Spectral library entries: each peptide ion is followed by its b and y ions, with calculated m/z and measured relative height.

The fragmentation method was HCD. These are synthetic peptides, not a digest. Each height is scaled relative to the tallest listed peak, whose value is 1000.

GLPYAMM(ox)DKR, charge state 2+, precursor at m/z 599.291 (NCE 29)
514.239 ... 1000 <y8^2>
303.214 ... 152 <y2>
767.354 ... 146 <y6>
1027.470 ... 122 <y8>
930.417 ... 89 <y7>
696.317 ... 58 <y5>
465.712 ... 41 <y7^2>
175.119 ... 31 <y1>
171.113 ... 29 <b2>
565.276 ... 22 <y4>
384.181 ... 18 <y6^2>
268.166 ... 17 <b3>
570.781 ... 13 <y9^2>
502.266 ... 12 <b5>
633.307 ... 10 <b6>
418.241 ... 5 <y3>
895.369 ... 4 <b8>

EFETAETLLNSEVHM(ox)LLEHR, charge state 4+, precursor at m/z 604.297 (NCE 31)
690.838 ... 1000 <y11^2>
747.380 ... 864 <y12^2>
633.817 ... 487 <y10^2>
312.178 ... 285 <y2>
803.922 ... 226 <y13^2>
951.483 ... 193 <y7>
476.245 ... 181 <y7^2>
854.446 ... 177 <y14^2>
441.220 ... 175 <y3>
525.779 ... 138 <y8^2>
175.119 ... 137 <y1>
814.424 ... 117 <y6>
808.336 ... 102 <b7>
918.967 ... 92 <y15^2>
554.305 ... 90 <y4>
707.288 ... 84 <b6>
578.246 ... 82 <b5>
667.389 ... 78 <y5>

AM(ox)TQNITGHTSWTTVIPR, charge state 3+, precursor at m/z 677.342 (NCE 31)
906.474 ... 1000 <y16^2>
585.372 ... 641 <y5>
686.420 ... 606 <y6>
791.920 ... 579 <y14^2>
1060.579 ... 518 <y9>
272.172 ... 475 <y2>
219.080 ... 473 <b2>
872.499 ... 458 <y7>
959.531 ... 442 <y8>
175.119 ... 407 <y1>
678.357 ... 348 <y12^2>
385.256 ... 313 <y3>
599.322 ... 258 <y10^2>
1254.659 ... 244 <y11>
1355.707 ... 229 <y12>
627.833 ... 198 <y11^2>
484.324 ... 157 <y4>
734.899 ... 150 <y13^2>
1197.637 ... 123 <y10>
320.127 ... 118 <b3>